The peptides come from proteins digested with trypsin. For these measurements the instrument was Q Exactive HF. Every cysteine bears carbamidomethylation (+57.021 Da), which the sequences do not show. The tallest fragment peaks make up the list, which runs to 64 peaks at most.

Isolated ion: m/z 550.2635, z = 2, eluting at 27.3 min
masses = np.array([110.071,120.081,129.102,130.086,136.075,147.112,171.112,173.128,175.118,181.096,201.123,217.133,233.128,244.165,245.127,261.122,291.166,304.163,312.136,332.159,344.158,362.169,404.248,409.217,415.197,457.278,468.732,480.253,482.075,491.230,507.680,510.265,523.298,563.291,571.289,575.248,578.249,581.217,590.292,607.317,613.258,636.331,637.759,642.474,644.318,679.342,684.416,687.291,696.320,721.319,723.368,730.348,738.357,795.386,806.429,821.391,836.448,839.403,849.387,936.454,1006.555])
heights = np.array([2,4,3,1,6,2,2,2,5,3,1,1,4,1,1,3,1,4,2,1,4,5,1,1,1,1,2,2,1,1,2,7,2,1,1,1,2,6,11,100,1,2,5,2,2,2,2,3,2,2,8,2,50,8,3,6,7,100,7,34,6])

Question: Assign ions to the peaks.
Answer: 120.081: immonium F, 136.075: immonium Y, 175.118: y1, 217.133: int. PF-CO, 233.128: a2, 245.127: int. PF, 261.122: b2, 304.163: y5(2+), 332.159: int. PFS, 344.158: b3-H2O, 362.169: b3, 468.732: y8(2+), 510.265: y4, 590.292: y5-NH3, 607.317: y5, 738.357: y6, 821.391: y7-H2O, 839.403: y7, 936.454: y8

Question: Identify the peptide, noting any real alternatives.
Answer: YPTMPFSTR (near certain, 99%)